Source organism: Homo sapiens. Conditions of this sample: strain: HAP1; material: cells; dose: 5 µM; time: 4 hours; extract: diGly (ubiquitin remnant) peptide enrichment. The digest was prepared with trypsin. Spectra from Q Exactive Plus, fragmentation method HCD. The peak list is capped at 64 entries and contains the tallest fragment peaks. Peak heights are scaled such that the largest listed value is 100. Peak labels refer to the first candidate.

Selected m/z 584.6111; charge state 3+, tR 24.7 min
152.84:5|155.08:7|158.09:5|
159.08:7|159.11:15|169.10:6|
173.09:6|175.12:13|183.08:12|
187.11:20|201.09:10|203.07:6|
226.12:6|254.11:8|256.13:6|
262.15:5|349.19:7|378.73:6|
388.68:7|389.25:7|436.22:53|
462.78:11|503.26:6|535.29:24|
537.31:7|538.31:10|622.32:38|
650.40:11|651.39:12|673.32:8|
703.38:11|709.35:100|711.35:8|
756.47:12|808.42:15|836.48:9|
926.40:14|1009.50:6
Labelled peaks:
m/z 175.12: y1
m/z 349.19: y3
m/z 436.22: y4
m/z 535.29: y5
m/z 622.32: y6
m/z 709.35: y7
m/z 808.42: y8
m/z 1009.50: y11
m/z 201.09: b2
m/z 158.09: y1-NH3
m/z 183.08: b2-H2O
m/z 254.11: b3-H2O
m/z 926.40: b9-H2O
m/z 173.09: a2
m/z 159.08: internal SA
m/z 159.11: internal SV-CO
m/z 169.10: internal SV-H2O
m/z 187.11: internal SV
Top hit: [Acetyl]-ASADK[GG]NGGSVSSVSSSR 0.99
Mods: acetylation on the N-terminus and a diglycine remnant of ubiquitin on K5 | Formula: C67H114N24O31 | Mass error: +1.9 ppm | Intensity explained: 69% | Cleavages seen: 9 of 16 | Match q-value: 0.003 | Protein: Inactive rhomboid protein 2 (RHBDF2, Q6PJF5) | Species: Homo sapiens | Precursor neutral mass: 1750.811 Da